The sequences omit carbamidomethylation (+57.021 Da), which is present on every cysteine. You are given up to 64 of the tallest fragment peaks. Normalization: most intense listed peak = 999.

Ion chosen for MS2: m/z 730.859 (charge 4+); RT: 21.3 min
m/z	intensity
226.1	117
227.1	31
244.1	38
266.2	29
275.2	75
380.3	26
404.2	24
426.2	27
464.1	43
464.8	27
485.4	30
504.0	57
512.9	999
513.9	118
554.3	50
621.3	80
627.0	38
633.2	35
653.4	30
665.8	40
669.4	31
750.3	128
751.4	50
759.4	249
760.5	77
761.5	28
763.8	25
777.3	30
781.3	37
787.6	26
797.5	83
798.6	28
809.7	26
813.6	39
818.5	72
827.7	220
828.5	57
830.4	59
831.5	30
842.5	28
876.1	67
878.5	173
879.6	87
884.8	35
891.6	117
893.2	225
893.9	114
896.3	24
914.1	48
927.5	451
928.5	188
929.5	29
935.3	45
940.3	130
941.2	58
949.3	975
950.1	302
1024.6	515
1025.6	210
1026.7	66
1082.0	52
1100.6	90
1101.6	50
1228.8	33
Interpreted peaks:
512.9 y9++
949.3 b19++
1024.6 y9+
927.5 y8+
759.4 y6+
893.2 y26+++
1025.6 y9+ M+1
928.5 y8+ M+1
226.1 b2-H2O+
797.5 b7+
760.5 y6+ M+1
275.2 y2+
830.4 y7+
244.1 b2+
669.4 b6+
831.5 y7+ M+1
798.6 b7+ M+1
380.3 y6++
404.2 y3+
Candidates:
1) DKPEAQKPSEKGEAGSEGAPPAPEEEKK: 90%
Modified residues: none
Monoisotopic mass: 2919.4098 Da
Matched intensity: 60%
Bond coverage: 9 of 27
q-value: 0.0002
Order not shown by the fragments: D1-K2, P3-Q6, P8-A19, P23-E25

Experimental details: The biological material was derived from Ovis aries. Conditions of this sample: strain: Ile-de-France; material: granulosa cells from preovulatory follicles; fraction: gel band 1. Cleaved with trypsin. The mass spectrometer was LTQ Orbitrap Velos. MS2 resolution: low (0.5 m/z tolerance).